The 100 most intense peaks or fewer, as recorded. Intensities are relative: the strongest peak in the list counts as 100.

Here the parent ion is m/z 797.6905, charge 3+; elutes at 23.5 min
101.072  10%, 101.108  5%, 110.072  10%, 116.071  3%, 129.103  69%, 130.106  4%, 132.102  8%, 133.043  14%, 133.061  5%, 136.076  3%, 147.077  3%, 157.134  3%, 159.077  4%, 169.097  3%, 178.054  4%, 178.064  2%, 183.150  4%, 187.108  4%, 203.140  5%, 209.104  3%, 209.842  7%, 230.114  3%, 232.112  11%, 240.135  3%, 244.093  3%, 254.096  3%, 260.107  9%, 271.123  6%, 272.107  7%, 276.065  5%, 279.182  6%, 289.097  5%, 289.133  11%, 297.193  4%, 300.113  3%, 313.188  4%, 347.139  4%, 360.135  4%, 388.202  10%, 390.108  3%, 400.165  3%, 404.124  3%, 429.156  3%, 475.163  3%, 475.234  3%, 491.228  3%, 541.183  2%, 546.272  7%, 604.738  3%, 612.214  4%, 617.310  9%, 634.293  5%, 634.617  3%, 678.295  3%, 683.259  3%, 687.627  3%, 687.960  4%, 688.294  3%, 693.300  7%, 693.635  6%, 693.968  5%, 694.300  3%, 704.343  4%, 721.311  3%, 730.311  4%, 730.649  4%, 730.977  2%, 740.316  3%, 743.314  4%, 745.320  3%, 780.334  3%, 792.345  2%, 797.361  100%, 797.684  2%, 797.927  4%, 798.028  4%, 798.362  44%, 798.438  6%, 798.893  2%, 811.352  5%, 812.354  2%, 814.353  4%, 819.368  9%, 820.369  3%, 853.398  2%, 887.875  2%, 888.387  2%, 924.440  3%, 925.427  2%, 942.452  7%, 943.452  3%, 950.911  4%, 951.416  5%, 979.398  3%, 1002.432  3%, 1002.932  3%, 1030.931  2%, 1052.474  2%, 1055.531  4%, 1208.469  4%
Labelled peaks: y1 = 132.102, y2 = 203.140, y4 = 491.228, y6 = 743.314, y7 = 814.353, y8 = 942.452, y9 = 1055.531, y15^2+ = 887.875, y18^2+ = 1002.432, b2 = 289.133, b3 = 388.202, b4 = 475.234, b5 = 546.272, b6 = 617.310, b7 = 704.343, b8 = 819.368, b9 = 979.398, b11 = 1208.469, b11^2+ = 604.738, b17^2+ = 950.911, b18^2+ = 1030.931, y3-H2O = 313.188, y8-H2O = 924.440, y8-NH3 = 925.427, b2-H2O = 271.123, b2-NH3 = 272.107, a1 = 101.108, parent^3+ = 797.684, internal-SAA = 230.114, internal-C(cam)VS = 347.139, internal-C(cam)QA = 360.135, internal-DC(cam)N = 390.108, internal-DC(cam)Q = 404.124, internal-DC(cam)QA = 475.163, internal-HDC(cam)Q = 541.183, imm Q = 101.072, imm H = 110.072, imm C(cam) = 133.043, b8 13C = 820.369, y8 13C = 943.452, b17^2+ 13C = 951.416, y18^2+ 13C = 1002.932
Shortlist: {"KC(cam)VSAASDC(cam)NDQIKAHDC(cam)QAI": 0.99}
Calculated monoisotopic mass: 2390.0413 Da | Intensity explained: 33% | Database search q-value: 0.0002 | Precursor neutral mass: 2390.050 Da | Order taken from the database: K1-C2, N10-D11, H16-D17

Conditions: Species of origin: Macrostomum lignano. Sample conditions: strain: DV1; material: tail tissue; extract: deglycosylated. Proteolytic enzyme: Lys-N. Instrument and fragmentation method: Q Exactive, HCD.